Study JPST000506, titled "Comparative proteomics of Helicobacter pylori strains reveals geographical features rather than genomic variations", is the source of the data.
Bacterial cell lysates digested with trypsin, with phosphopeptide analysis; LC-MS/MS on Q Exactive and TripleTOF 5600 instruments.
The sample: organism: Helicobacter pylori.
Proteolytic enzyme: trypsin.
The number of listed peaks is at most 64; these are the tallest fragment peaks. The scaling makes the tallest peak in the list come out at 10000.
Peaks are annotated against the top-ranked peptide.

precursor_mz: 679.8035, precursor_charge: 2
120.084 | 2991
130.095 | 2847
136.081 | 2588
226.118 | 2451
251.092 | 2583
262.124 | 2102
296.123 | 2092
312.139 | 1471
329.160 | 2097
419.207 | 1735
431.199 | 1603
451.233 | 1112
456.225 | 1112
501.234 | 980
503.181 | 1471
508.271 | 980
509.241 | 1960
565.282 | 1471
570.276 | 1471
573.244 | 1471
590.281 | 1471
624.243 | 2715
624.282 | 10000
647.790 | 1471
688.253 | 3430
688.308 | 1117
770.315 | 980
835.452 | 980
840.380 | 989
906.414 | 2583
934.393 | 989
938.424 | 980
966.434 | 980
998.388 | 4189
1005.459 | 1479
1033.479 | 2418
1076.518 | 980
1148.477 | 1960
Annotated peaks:
508.271	y_4
329.160	b_3
573.244	b_5
998.388	b_8
1033.479	b_9-CH4SO
Suggested sequence: DGRPM(ox)DYFVDK
Confidence: good, 90%
Molecular formula: C59H87N15O20S
Precursor error: -3.5 ppm
Matched intensity: 15%
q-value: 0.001
Protein match: Multifunctional fusion protein (rpoB, A0A387L9F6)
Residues: 2692-2702
Residues whose order the peaks leave open: D1-R3, P4-M5, D6-Y7, V9-K11